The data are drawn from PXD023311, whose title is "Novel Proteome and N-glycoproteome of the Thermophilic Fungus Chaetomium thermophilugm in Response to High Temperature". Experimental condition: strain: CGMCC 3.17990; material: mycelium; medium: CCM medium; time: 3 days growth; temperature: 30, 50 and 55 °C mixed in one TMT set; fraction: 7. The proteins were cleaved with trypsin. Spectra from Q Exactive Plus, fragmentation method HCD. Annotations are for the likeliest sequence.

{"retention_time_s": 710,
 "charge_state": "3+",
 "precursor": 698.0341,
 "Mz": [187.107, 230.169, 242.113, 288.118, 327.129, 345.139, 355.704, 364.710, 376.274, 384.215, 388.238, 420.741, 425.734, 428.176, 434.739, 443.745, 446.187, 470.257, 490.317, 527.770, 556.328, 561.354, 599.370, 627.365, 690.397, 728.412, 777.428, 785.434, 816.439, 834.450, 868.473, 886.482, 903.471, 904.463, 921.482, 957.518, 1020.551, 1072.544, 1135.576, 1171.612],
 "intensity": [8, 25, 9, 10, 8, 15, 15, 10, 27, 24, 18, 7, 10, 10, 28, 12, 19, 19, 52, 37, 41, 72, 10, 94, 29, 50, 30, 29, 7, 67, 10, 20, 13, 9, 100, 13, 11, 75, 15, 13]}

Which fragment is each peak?
376.27,y1 +K[TMT6plex]
490.32,y2 +N
561.35,y3 +A
690.40,y4 +E
777.43,y5 +S
834.45,y6 +G
921.48,y7 +S
1020.55,y8 +V
1135.58,y9 +D
388.24,b2 +[TMT6plex]-GT
556.33,b4 +PA
627.37,b5 +A
728.41,b6 +T
785.43,b7 +G
886.48,b8 +T
957.52,b9 +A
1072.54,b10 +D
1171.61,b11 +V
816.44,y6-H2O
904.46,y7-NH3
868.47,b8-H2O
599.37,a5
187.11,VS internal
288.12,TAD internal
345.14,GTAD internal
230.17,tag ion

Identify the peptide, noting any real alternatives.
[TMT6plex]-GTPAATGTADVSGSEANK[TMT6plex]
P(correct): 0.99

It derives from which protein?
Uncharacterized protein (CTHT_0000880, G0RYX1, Chaetomium thermophilum), residues 180 to 197.